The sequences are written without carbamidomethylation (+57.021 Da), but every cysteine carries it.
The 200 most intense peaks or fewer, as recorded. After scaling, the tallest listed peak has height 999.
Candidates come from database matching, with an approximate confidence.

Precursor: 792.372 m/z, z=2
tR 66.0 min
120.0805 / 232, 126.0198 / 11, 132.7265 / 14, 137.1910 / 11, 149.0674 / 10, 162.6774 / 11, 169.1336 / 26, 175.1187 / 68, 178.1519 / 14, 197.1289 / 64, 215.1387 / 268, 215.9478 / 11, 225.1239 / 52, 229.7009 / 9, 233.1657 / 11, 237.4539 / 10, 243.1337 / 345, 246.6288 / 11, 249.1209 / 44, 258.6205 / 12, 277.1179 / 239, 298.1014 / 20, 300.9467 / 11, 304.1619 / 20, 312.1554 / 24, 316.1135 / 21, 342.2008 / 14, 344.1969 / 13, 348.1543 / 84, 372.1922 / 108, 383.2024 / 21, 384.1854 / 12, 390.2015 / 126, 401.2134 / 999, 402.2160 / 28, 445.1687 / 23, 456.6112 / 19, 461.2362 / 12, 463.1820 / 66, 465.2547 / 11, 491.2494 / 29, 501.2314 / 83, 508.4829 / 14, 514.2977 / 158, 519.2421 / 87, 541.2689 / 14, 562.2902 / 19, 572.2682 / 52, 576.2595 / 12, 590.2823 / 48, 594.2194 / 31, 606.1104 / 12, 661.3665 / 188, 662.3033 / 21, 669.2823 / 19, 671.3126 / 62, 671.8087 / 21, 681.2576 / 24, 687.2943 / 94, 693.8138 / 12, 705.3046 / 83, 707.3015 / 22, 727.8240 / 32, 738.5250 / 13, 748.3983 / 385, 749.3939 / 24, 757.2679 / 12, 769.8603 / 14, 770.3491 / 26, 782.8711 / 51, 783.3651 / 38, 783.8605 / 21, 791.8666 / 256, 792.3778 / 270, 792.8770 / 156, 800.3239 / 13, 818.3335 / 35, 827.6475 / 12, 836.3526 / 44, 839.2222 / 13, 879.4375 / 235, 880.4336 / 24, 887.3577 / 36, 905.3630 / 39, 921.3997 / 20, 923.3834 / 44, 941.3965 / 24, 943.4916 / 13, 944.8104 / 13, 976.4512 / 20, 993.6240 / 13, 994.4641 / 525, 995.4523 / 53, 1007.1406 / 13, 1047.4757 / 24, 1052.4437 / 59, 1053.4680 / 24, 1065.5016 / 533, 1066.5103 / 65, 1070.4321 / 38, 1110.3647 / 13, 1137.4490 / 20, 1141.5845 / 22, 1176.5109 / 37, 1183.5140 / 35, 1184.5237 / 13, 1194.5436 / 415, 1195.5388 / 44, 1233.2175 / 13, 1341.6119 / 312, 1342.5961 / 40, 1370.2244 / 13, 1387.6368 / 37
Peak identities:
| m/z | ion |
|---|---|
| 175.12 | y(1) +R |
| 304.16 | y(2) +E |
| 401.21 | y(3) +P |
| 514.30 | y(4) +I |
| 661.37 | y(5) +F |
| 748.40 | y(6) +S |
| 879.44 | y(7) +M |
| 994.46 | y(8) +D |
| 1065.50 | y(9) +A |
| 1194.54 | y(10) +E |
| 1341.61 | y(11) +F |
| 671.31 | y(11)^2 |
| 243.13 | b(2) +EL |
| 390.20 | b(3) +F |
| 519.24 | b(4) +E |
| 590.28 | b(5) +A |
| 705.30 | b(6) +D |
| 836.35 | b(7) +M |
| 923.38 | b(8) +S |
| 383.20 | y(3)-H2O |
| 384.19 | y(3)-NH3 |
| 976.45 | y(8)-H2O |
| 662.30 | y(11)-H2O^2 |
| 225.12 | b(2)-H2O |
| 372.19 | b(3)-H2O |
| 501.23 | b(4)-H2O |
| 572.27 | b(5)-H2O |
| 687.29 | b(6)-H2O |
| 818.33 | b(7)-H2O |
| 905.36 | b(8)-H2O |
| 1052.44 | b(9)-H2O |
| 215.14 | a(2) |
| 491.25 | a(4) |
| 562.29 | a(5) |
| 792.38 | parent^2 |
| 249.12 | internal FE-CO |
| 277.12 | internal FE |
| 298.10 | internal EAD-H2O |
| 316.11 | internal EAD |
| 348.15 | internal FEA |
| 461.24 | internal LFEA |
| 463.18 | internal FEAD |
| 120.08 | imm. F |
| 402.22 | y(3)+i |
| 671.81 | y(11)^2+i |
| 792.88 | parent^2+i |
| 880.43 | y(7)+i |
| 1066.51 | y(9)+i |
| 1195.54 | y(10)+i |
First choice: ELFEADMSFIPER
Estimated confidence: 99%
Could also be: none close
Calculated monoisotopic mass: 1582.7337 Da; Bonds covered: 11 of 12; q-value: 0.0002; From protein: Pre-mRNA-splicing factor cwf12 (cwf12, O74370); Residues: 121-133; Taxon: Schizosaccharomyces pombe; Precursor neutral mass: 1582.729 Da

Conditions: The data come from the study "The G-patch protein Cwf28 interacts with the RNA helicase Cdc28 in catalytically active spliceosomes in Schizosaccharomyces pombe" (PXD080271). Origin (species): Schizosaccharomyces pombe. The study asks which proteins associate with the essential fission yeast G-patch protein Cwf28, to place it within the spliceosome. Native Cwf28-containing complexes were isolated by tandem affinity purification from a TAP-tagged strain and identified by LC-MS/MS. Two biological replicates were each measured in technical duplicate, with no control pulldown. Tandem affinity purification of Cwf28-TAP complexes; DTT reduction, iodoacetamide alkylation, overnight trypsin digestion, C18 microtip cleanup; nanoLC C18 60-min gradient on Orbitrap Elite, DDA Top15 HCD; technical duplicates; MaxQuant iBAQ. Recorded for this sample: strain: h- cwf28-TAP::KanMX4; genotype: Cwf28 C-terminally TAP-tagged; material: tandem affinity purification eluate from cells; treatment: bait: Cwf28-TAP; medium: YE + 5S, 32 °C; extract: tandem affinity purification, tryptic digest. Protein digestion was performed with trypsin. Instrument: LTQ Orbitrap Elite (fragmentation by HCD).